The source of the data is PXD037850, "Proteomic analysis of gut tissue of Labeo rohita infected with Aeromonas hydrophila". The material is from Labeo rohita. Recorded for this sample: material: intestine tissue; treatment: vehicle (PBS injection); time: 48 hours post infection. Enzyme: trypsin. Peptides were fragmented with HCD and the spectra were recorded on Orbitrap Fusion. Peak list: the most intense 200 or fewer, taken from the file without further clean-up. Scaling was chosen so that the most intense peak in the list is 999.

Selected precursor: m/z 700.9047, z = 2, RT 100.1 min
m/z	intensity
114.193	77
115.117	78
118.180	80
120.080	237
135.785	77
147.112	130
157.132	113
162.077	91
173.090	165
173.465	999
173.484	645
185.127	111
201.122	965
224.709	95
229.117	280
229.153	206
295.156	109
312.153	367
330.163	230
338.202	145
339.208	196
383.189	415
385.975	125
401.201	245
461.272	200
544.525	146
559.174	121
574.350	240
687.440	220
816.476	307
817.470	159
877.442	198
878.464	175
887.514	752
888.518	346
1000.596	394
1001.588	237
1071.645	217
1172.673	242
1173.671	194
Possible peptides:
1. DITALAELIQSVK (99%)
Formula: C62H109N15O21
Monoisotopic mass: 1399.7922 Da
Error: +1.9 ppm
Backbone bonds with an ion: 9 of 12
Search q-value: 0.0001
Protein: Zinc-binding protein A33 (H4Q32_017568, A0ABQ8LX51)
Position in protein: 227-239
Taxon: Labeo rohita
Ions assigned: 147.112 [y1]; 157.132 [internal AL-28]; 173.090 [internal TA]; 185.127 [internal AL]; 201.122 [a2]; 229.117 [b2]; 229.153 [y2-17]; 312.153 [b3-18]; 330.163 [b3]; 383.189 [b4-18]; 401.201 [b4]; 461.272 [y4]; 574.350 [y5]; 687.440 [y6]; 816.476 [y7]; 887.514 [y8]; 888.518 [y8 iso1]; 1000.596 [y9]; 1172.673 [y11]; 1173.671 [y11 iso1]